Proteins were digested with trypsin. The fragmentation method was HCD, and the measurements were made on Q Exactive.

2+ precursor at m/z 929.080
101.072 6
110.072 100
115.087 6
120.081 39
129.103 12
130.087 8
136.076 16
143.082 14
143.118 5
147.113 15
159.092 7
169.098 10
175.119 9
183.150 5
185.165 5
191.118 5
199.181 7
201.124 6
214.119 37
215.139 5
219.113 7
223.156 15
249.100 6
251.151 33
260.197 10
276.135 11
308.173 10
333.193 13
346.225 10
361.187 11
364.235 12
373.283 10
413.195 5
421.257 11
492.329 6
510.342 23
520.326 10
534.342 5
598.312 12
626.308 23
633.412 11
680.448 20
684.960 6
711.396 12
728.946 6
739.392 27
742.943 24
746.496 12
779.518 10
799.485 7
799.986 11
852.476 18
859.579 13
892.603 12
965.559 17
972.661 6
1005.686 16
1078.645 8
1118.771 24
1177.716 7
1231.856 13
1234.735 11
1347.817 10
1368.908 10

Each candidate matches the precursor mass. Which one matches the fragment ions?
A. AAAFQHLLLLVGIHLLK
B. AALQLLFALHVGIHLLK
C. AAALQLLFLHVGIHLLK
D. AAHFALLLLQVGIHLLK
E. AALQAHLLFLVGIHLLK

AAAFQHLLLLVGIHLLK, option A. In terms of matched b and y ions, the counts are 25 for A, 13 for B, 14 for C, 13 for D and 16 for E.

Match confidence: high
What each peak is: 110.07 H immonium; 120.08 F immonium; 214.12 b3; 251.15 internal-HL; 739.39 b7; 1118.77 y10; 742.94 b14++; 626.31 b6; 510.34 y4; 680.45 y6; 852.48 b8; 965.56 b9; 1005.69 y9; 223.16 internal-HL-CO; 147.11 y1; 143.08 b2; 333.19 a4; 1231.86 y11; 892.60 y8; 129.10 y1-H2O; 364.24 internal-HLL; 711.40 a7; 598.31 a6; 361.19 b4; 276.14 internal-FQ; 421.26 internal-GIHL; 799.99 b15++ M+1; 1234.74 b12; 373.28 y3; 779.52 y7; 1368.91 y12; 260.20 y2; 1347.82 b13; 308.17 internal-GIH; 1078.65 b10; 130.09 y1-NH3; 799.49 b15++; 1177.72 b11; 219.11 internal-AF; 115.09 a2; 684.96 y12++; 101.07 Q immonium; 492.33 y4-H2O; 413.20 internal-FQH; 191.12 internal-AF-CO